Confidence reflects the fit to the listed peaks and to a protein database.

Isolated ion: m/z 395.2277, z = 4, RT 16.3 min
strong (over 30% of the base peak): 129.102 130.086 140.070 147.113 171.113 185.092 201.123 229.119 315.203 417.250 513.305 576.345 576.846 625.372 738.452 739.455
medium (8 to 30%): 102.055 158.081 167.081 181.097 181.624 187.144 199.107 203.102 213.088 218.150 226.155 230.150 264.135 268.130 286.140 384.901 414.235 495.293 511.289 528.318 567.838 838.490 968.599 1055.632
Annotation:
  147.113 y1
  218.150 y2
  315.203 y3
  513.305 y5
  738.452 y7
  576.345 y11^2
  229.119 b2
  129.102 y1-H2O
  130.086 y1-NH3
  495.293 y5-H2O
  201.123 a2
  268.130 int(PST-H2O)
  286.140 int(PST)
  414.235 int(PSTK)
  511.289 int(PPSTK)
  102.055 Imm-E
ID: VETPPSTKPKPTPAK, probability 99%
Formula: C71H120N18O22 | Calculated mass: 1576.8825 Da | Precursor error: -0.5 ppm | Matched intensity: 48% | Cleavages seen: 7 of 14 | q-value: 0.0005 | Neutral mass: 1576.882 Da

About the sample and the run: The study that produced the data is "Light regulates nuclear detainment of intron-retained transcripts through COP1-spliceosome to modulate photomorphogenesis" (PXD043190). The analysed material came from Arabidopsis thaliana. Experimental condition: genotype: DCS3 overexpression (HA tag); treatment: immunoprecipitation bait DCS3 (HA tag). Proteolytic enzyme: trypsin. The fragmentation method was HCD, and the measurements were made on Orbitrap Fusion.